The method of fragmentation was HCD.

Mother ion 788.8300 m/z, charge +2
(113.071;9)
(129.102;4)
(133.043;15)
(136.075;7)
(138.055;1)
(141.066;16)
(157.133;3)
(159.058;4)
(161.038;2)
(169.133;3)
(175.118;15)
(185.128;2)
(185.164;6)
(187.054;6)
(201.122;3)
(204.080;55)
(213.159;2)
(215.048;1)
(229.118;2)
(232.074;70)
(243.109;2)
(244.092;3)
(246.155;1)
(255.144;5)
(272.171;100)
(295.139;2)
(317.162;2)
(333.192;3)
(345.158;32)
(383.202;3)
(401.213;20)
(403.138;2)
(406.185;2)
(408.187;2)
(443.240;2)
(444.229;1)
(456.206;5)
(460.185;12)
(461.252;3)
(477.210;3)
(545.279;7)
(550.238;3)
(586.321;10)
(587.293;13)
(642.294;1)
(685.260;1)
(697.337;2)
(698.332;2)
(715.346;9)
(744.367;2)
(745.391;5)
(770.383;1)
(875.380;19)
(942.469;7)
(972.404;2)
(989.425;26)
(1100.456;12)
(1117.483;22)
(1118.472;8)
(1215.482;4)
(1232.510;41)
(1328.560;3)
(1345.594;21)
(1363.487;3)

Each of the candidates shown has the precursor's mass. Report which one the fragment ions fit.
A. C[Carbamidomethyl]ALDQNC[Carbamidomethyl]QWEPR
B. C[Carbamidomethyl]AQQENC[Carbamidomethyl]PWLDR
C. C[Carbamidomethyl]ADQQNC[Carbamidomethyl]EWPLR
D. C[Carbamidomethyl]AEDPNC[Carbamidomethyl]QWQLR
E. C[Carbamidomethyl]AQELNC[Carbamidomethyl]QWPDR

Answer: A
Matching b and y ions: 13 for A, 3 for B, 3 for C, 3 for D and 3 for E.

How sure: 0.90
What each peak is:
272.171: y2
232.074: b2
204.080: a2
1232.510: y9
345.158: b3
989.425: y7
1117.483: y8
1345.594: y10
401.213: y3
875.380: y6
175.118: y1
133.043: a1
587.293: y4
460.185: b4
1100.456: y8-NH3
715.346: y5
255.144: y2-NH3
1215.482: y9-NH3
383.202: y3-H2O
244.092: int(DQ)
157.133: int(AL-CO)
1328.560: y10-NH3
201.122: int(LD-CO)
550.238: y8-H2O++
403.138: int(QNC[Carbamidomethyl])
972.404: y7-NH3
185.128: int(AL)
229.118: int(LD)
317.162: a3
697.337: y5-H2O
243.109: int(QN)
685.260: b6-NH3